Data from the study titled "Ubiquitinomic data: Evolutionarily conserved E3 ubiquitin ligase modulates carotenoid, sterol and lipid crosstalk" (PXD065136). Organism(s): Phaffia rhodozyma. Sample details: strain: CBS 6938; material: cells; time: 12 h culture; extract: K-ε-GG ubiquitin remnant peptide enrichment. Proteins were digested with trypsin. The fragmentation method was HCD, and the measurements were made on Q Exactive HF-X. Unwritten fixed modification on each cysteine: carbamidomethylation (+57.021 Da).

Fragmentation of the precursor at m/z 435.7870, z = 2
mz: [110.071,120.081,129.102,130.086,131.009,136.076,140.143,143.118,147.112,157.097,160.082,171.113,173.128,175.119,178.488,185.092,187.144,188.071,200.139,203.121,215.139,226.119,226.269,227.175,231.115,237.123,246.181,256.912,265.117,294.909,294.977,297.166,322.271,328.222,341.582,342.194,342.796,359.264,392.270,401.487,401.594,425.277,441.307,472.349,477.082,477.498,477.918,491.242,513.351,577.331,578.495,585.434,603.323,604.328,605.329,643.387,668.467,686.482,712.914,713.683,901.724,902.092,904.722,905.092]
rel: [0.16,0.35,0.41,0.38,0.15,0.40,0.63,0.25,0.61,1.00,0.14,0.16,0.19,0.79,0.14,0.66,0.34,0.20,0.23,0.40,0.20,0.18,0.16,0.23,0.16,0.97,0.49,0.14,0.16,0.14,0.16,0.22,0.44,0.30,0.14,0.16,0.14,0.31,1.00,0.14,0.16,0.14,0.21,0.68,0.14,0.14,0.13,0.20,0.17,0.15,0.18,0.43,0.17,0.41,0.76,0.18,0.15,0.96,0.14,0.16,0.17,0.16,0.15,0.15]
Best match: SPTILLVK - high, 99%
Chemical formula: C41H75N9O11
Monoisotopic mass: 869.5586 Da
Mass error: +1.0 ppm
Intensity explained: 39%
Bond coverage: 7 of 7
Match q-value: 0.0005
Source protein: RNA-binding protein (RRM superfamily) (A0A0F7SPT4)
Position in protein: 834-841
Species: Phaffia rhodozyma
Measured neutral mass: 869.559 Da
Order not fixed by the main ion series: none
Assigned peaks:
y1-H2O+	129.102
y1-NH3+	130.086
y1+	147.112
a2+	157.097
b2+	185.092
y2+	246.181
int(TIL)	328.222
y3+	359.264
y7++	392.270
int(PTIL)	425.277
int(TILL)	441.307
y4+	472.349
y5+	585.434
y6-H2O+	668.467
y6+	686.482